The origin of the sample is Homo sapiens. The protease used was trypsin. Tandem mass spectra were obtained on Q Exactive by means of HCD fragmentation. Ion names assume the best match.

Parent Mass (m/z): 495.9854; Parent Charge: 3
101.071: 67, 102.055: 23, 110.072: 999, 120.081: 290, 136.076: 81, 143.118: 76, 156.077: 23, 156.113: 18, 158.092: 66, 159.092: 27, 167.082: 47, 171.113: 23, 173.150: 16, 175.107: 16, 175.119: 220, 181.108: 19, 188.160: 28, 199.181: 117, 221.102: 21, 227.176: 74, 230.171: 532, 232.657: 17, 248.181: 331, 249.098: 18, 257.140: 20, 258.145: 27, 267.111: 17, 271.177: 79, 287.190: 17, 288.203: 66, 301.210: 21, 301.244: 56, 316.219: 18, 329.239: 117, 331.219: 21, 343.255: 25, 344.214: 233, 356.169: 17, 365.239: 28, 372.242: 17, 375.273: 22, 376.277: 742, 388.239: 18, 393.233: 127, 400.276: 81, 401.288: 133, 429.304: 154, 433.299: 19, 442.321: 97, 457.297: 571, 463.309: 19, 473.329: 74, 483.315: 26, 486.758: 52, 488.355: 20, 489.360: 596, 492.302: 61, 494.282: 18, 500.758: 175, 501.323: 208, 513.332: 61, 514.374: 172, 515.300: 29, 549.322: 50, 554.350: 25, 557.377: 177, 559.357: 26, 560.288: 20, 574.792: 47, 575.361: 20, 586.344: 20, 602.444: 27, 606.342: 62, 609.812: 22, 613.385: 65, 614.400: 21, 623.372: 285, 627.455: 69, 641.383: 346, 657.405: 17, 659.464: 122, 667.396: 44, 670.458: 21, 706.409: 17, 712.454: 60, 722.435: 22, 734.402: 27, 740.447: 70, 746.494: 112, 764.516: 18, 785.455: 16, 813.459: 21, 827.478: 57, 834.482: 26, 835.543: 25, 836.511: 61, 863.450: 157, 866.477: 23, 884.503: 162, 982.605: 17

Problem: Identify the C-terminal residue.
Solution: K, that is, lysine.

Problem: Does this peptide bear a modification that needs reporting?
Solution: Affirmative: a TMT 6/10/11-plex tag on the N-terminus and a TMT 6/10/11-plex tag on K10.

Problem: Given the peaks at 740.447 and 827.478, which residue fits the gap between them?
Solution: Here the gap is 87.031, a match for serine (S) with its residue mass of 87.032.

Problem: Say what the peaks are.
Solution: {"376.277": "y1 +K[+229.1629]", "489.360": "y2 +L", "602.444": "y3 +L", "659.464": "y4 +G", "746.494": "y5 +S", "344.214": "b1 +[+229.1629]-N", "457.297": "b2 +L", "554.350": "b3 +P", "641.383": "b4 +S", "740.447": "b5 +V", "827.478": "b6 +S", "884.503": "b7 +G", "365.239": "y5-NH3(2+)", "623.372": "b4-H2O", "722.435": "b5-H2O", "316.219": "a1", "429.304": "a2", "613.385": "a4", "712.454": "a5", "258.145": "internal SGL", "230.171": "cleaved tag"}

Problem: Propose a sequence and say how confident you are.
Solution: [+229.1629]-NLPSVSGLLK[+229.1629] (confident)

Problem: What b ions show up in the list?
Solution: b1, b2, b3, b4, b5, b6 and b7.